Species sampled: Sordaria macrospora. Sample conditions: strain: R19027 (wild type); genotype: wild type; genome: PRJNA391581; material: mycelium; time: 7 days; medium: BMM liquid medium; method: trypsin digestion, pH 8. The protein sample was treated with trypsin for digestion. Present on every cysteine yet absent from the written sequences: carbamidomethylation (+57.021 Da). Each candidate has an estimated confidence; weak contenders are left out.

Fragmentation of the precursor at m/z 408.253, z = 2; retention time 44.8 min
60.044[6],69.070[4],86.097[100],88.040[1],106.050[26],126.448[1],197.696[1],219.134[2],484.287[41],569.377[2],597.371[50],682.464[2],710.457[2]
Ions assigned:
ion	m/z
immonium L/I	86.10
b5	597.37
b4	484.29
y1	106.05
immonium S	60.04
a6	682.46
b6	710.46
a5	569.38
y2	219.13
y1-H2O	88.04
Candidate: RVLDLIS (strong)
Calculated mass: 814.4913 Da
Backbone bonds with an ion: 3 of 6
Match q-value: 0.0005
Source protein: Glyceraldehyde-3-phosphate dehydrogenase (GPD, Q8WZN0)
Position in protein: 322-328
Species: Sordaria macrospora
Measured neutral mass: 814.491 Da
Peptide ends: one end was not made by the enzyme